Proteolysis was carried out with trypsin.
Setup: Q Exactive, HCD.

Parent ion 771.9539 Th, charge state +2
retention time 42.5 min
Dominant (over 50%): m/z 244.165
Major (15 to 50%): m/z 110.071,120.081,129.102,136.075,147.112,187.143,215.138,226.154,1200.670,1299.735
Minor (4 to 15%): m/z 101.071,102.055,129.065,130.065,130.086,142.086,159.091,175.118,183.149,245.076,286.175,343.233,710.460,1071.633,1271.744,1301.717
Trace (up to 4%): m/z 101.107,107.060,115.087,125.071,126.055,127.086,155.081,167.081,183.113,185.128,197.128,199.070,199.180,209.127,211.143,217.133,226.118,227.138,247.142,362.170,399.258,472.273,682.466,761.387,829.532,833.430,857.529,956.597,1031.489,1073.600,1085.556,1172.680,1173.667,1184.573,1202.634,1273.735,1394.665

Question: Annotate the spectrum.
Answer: 147.112 [y1], 244.165 [y2], 343.233 [y3], 472.273 [y4], 833.430 [y7], 1301.717 [y12], 710.460 [b7], 857.529 [b8], 956.597 [b9], 1071.633 [b10], 1200.670 [b11], 1299.735 [b12], 129.102 [y1-H2O], 130.086 [y1-NH3], 226.154 [y2-H2O], 227.138 [y2-NH3], 101.107 [a1], 682.466 [a7], 829.532 [a8], 1172.680 [a11], 1271.744 [a12], 197.128 [int. VP], 245.076 [int. DE], 247.142 [int. VF], 362.170 [int. FVD], 102.055 [immonium E], 120.081 [immonium F]

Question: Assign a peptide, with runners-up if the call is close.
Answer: KLRGGVVFVDEVPK [almost certain, 99%]

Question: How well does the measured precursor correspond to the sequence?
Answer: The error is +0.2 ppm relative to the theoretical m/z of 771.9538.

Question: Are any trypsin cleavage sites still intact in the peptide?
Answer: The missed-cleavage count is 2, with no cut after K1 and R3.

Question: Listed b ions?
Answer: b7, b8, b9, b10, b11 and b12.

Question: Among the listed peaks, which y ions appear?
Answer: y1, y2, y3, y4, y7 and y12.